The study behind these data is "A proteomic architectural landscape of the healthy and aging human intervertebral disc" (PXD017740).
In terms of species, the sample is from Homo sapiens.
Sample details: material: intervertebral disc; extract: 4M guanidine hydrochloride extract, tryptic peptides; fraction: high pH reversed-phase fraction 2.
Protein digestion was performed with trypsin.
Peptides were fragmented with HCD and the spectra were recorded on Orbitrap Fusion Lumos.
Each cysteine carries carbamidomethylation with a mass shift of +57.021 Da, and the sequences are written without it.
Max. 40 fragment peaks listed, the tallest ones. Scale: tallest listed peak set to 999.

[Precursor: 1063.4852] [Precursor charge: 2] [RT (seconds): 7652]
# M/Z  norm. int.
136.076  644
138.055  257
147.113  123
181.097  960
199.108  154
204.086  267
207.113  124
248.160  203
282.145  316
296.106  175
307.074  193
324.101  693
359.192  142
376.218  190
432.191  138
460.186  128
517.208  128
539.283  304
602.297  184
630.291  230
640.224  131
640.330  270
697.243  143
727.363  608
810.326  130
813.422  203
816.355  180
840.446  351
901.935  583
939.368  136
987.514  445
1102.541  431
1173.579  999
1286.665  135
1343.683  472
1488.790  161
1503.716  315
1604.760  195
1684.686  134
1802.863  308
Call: YCPTTCGIADFLSTYQTK
Probability correct: 99%
Modified residues: only the fixed ones; Molecular formula: C93H140N22O31S2; Mass error: +2.9 ppm; Protein: Fibrinogen gamma chain (FGG, P02679); Protein positions: 44-61; Observed mass: 2124.956 Da; Residues whose order the peaks leave open: Y1-C2, P3-T4
Assigned peaks: imm(Y) (136.076); y1 (147.113); int PT-H2O (181.097); int PT (199.108); y2 (248.160); a2 (296.106); b2 (324.101); y3-NH3 (359.192); y3 (376.218); int TCGI (432.191); int CPTT (460.186); int PTTCG (517.208); y4 (539.283); int PTTCGI (630.291); y5 (640.330); y6 (727.363); y7 (840.446); y16++ (901.935); y8 (987.514); y9 (1102.541); y10 (1173.579); y11 (1286.665); y12 (1343.683); y13 (1503.716); y14 (1604.760); y16 (1802.863)